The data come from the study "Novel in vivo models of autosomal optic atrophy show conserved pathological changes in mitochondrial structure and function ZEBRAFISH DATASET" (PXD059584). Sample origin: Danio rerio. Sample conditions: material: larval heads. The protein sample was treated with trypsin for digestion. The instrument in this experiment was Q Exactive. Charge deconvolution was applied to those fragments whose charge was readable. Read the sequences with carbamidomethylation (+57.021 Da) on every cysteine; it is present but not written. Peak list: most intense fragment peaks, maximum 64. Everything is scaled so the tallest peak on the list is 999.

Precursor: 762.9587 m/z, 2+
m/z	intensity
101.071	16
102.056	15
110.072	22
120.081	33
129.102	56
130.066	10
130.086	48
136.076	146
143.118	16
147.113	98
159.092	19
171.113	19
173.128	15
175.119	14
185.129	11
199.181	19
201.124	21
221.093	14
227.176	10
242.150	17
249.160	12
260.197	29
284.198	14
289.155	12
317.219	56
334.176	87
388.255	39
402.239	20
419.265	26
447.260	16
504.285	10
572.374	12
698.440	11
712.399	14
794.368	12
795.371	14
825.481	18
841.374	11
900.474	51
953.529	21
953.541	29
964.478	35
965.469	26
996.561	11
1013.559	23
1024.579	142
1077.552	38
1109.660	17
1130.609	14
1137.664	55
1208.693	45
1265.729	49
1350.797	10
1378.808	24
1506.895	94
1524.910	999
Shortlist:
1. EVERVVIQALAGLK [near certain]
Monoisotopic mass: 1523.9035 Da; Precursor error: -0.4 ppm; Bond coverage: 9 of 13; From protein: Creatine kinase S-type, mitochondrial (ckmt2a, A0A2R9YJH5); Position in protein: 186-199; Organism: Danio rerio; Order not shown by the fragments: V2-V6
Labelled peaks:
m/z 101.071: immonium Q
m/z 102.056: a1
m/z 129.102: y1-H2O
m/z 130.086: y1-NH3
m/z 147.113: y1
m/z 201.124: a2
m/z 242.150: LAG internal
m/z 260.197: y2
m/z 317.219: y3
m/z 388.255: y4
m/z 504.285: b9-NH3 2+
m/z 572.374: y6
m/z 698.440: y13 2+
m/z 712.399: b6
m/z 825.481: b7
m/z 953.541: b8
m/z 1024.579: b9
m/z 1137.664: b10
m/z 1208.693: b11
m/z 1265.729: b12
m/z 1378.808: b13
m/z 1524.910: p